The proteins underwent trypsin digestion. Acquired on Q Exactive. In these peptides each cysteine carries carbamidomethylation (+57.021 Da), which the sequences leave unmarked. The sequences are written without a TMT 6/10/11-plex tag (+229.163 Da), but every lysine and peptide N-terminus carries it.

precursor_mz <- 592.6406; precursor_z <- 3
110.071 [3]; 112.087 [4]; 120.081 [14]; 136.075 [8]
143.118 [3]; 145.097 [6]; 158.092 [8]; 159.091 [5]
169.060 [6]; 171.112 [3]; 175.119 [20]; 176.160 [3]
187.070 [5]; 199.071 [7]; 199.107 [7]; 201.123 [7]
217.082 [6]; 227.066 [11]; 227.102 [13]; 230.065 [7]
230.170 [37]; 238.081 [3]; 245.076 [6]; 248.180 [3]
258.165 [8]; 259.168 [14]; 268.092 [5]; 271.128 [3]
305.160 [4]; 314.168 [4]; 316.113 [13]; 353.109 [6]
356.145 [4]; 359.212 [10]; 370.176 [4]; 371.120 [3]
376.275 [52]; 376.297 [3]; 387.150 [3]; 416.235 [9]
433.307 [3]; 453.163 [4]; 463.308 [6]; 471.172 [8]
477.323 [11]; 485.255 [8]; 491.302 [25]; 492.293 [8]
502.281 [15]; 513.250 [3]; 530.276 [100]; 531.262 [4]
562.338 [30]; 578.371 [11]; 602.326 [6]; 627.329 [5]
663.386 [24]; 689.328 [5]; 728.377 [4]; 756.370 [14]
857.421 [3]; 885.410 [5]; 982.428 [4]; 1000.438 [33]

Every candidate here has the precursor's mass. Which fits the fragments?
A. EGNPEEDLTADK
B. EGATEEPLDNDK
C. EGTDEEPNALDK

A
Ion matches (b and y): 11 for A, 5 for B and 4 for C.

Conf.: 0.99
Peak labels:
376.275 y1
491.302 y2
562.338 y3
663.386 y4
359.212 b1
416.235 b2
530.276 b3
627.329 b4
756.370 b5
885.410 b6
1000.438 b7
513.250 b3-NH3
982.428 b7-H2O
502.281 a3
728.377 a5
857.421 a6
187.070 internal AD
199.107 internal PE-CO
217.082 internal ED-CO
227.066 internal ED-H2O
227.102 internal PE
245.076 internal ED
356.145 internal PEE
471.172 internal PEED
230.170 tag ion